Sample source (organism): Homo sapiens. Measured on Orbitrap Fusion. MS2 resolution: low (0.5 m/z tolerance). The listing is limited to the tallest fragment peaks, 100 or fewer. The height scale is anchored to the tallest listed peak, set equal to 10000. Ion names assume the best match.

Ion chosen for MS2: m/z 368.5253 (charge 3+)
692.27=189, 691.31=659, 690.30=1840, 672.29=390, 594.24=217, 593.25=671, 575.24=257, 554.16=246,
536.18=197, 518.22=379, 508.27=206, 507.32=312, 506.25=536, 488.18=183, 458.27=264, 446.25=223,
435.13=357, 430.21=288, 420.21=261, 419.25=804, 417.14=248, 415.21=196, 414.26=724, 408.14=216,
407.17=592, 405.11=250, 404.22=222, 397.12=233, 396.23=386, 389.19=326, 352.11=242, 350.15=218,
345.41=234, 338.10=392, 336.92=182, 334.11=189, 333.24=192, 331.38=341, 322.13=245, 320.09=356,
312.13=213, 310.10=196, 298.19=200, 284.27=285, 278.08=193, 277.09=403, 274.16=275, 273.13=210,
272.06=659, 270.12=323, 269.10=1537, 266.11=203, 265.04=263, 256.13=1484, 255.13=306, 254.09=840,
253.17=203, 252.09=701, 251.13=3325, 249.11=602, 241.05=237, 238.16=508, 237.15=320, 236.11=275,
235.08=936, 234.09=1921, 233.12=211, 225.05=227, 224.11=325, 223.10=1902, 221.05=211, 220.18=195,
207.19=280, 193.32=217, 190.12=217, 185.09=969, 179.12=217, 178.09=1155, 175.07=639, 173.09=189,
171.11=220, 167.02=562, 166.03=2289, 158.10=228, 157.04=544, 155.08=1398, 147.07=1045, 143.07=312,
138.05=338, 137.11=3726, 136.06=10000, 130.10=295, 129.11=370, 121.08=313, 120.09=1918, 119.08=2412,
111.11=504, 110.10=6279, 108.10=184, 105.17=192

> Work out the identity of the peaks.
155.08 y1 +K(+8.01), 256.13 y2 +T, 419.25 y3 +Y, 506.25 y4 +S, 254.09 y4 2+, 593.25 y5 +S, 690.30 y6 +P, 277.09 b2 +YL, 249.11 a2, 110.10 imm H, 136.06 imm Y, 420.21 y3 isotope, 594.24 y5 isotope, 691.31 y6 isotope

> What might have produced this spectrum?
{"YLHPSSYTK(+8.01)": 0.99}

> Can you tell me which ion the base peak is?
What appears at m/z 136.06 is imm Y, namely the immonium ion of tyrosine.

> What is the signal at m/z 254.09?
Ion y4 2+ is the peak at m/z 254.09: the last 4 residues (SYTK), charge 2+.

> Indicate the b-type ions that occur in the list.
b2.

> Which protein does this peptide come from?
Cullin-2 (CUL2, Q13617), residues 253 to 261.